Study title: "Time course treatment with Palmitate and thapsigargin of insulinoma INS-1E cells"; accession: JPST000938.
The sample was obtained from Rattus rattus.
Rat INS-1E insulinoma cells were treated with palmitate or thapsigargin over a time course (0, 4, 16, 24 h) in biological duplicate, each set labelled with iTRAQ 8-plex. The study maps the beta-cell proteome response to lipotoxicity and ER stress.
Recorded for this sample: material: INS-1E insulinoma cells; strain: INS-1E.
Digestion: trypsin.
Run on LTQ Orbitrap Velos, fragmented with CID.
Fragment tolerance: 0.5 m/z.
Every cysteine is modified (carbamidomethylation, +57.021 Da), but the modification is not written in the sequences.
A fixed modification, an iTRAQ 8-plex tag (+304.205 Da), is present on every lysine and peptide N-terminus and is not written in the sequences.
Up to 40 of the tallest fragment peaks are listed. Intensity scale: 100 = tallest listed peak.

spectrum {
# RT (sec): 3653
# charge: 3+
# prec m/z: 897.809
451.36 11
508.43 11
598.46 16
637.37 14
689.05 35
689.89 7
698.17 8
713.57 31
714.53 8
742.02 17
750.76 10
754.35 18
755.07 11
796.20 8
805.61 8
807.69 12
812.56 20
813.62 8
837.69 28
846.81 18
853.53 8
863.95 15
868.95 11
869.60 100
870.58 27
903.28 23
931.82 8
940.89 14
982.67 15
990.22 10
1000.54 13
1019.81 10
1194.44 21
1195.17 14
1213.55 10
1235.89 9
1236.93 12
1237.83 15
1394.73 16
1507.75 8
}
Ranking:
1. FADNTFSGSYITTIGVDFK: 0.99
Modifications: only the fixed ones; Elemental formula: C110[13C]14H187N27[15N]2O37; Backbone bonds with an ion: 10 of 18; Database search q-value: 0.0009; Protein: Ras-related protein Rab-35 (Rab35, Q5U316); Residues: 28-46; Precursor neutral mass: 2690.405 Da; Residues the ladder does not order: F1-T5, S7-Y10
Annotated peaks:
  451.36 y1
  598.46 y2
  689.05 b10-H2O++
  698.17 b10++
  713.57 y3
  714.53 y3 isotope
  754.35 b11++
  796.20 b12-H2O++
  812.56 y4
  813.62 y4 isotope
  837.69 y13-H2O++
  846.81 y13++ or b13-H2O++
  853.53 b5
  869.60 y5
  870.58 y5 isotope
  903.28 b14-H2O++
  931.82 b15-H2O++
  940.89 b15++
  982.67 y6
  990.22 b16++
  1000.54 b6
  1394.73 b10
  1507.75 b11